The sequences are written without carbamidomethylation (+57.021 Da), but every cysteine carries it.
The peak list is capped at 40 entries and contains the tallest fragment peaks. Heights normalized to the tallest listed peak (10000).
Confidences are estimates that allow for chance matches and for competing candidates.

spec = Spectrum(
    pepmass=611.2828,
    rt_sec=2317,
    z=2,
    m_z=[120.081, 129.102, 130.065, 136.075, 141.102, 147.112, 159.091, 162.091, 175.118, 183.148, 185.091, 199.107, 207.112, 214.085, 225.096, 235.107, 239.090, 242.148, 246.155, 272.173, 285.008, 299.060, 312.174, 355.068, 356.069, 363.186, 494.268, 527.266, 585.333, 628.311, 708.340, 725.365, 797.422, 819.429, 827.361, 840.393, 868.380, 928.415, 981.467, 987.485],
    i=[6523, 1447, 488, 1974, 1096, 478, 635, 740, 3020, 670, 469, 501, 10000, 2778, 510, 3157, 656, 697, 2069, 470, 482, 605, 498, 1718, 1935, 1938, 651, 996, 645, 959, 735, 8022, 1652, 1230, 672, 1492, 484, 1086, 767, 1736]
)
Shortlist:
1) SFFDPTSQHR: confident
Calculated mass: 1220.5574 Da
Backbone bonds with an ion: 7 of 9
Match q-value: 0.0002
Taxon: Mus musculus
Neutral mass: 1220.551 Da
Residues whose order the peaks leave open: S1-F2, S7-Q8
Peak annotations:
120.081  imm F
175.118  y1
199.107  int. PT
207.112  a2
235.107  b2
312.174  y2
363.186  y6²⁺
527.266  y4
628.311  y5
708.340  y6-NH3
725.365  y6
840.393  y7

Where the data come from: Organism: Mus musculus. Experimental condition: material: male germ cells; fraction: fraction 3. Proteolysis was carried out with trypsin. Setup: Q Exactive HF, HCD.